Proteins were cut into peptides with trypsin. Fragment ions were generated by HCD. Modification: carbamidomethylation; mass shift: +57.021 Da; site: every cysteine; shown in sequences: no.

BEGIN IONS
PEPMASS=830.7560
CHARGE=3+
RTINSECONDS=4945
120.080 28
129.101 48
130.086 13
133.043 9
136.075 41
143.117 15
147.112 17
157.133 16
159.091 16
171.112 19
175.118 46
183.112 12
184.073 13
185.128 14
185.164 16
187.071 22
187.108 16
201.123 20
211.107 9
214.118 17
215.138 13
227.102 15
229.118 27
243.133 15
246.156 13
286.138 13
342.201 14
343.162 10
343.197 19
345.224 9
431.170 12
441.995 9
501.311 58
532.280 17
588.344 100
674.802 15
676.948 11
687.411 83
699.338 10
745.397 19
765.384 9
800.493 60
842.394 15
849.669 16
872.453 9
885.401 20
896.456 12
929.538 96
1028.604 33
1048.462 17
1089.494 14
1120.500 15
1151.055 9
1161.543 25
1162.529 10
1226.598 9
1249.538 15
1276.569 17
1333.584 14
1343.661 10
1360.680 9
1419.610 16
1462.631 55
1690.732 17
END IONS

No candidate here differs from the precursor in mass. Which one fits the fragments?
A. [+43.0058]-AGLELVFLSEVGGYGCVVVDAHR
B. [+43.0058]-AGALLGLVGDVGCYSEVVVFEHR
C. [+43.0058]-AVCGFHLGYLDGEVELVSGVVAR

[+43.0058]-AVCGFHLGYLDGEVELVSGVVAR (C).

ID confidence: near certain, 99%
Peak identities:
120.080  F immonium
133.043  C(cam) immonium
136.075  Y immonium
143.117  internal LG-CO
171.112  internal LG
175.118  y1+
187.071  internal GE
187.108  internal VS
201.123  internal LD-CO
214.118  b2+
215.138  internal EL-CO
229.118  internal LD
243.133  internal EL
246.156  y2+
286.138  internal LDG
342.201  internal VEL
343.197  internal VSGV
345.224  y3+
431.170  b4+
501.311  y5+
588.344  y6+
687.411  y7+
800.493  y8+
885.401  b8+
929.538  y9+
1028.604  y10+
1048.462  b9+
1161.543  b10+
1276.569  b11+
1333.584  b12+
1462.631  b13+
1690.732  b15+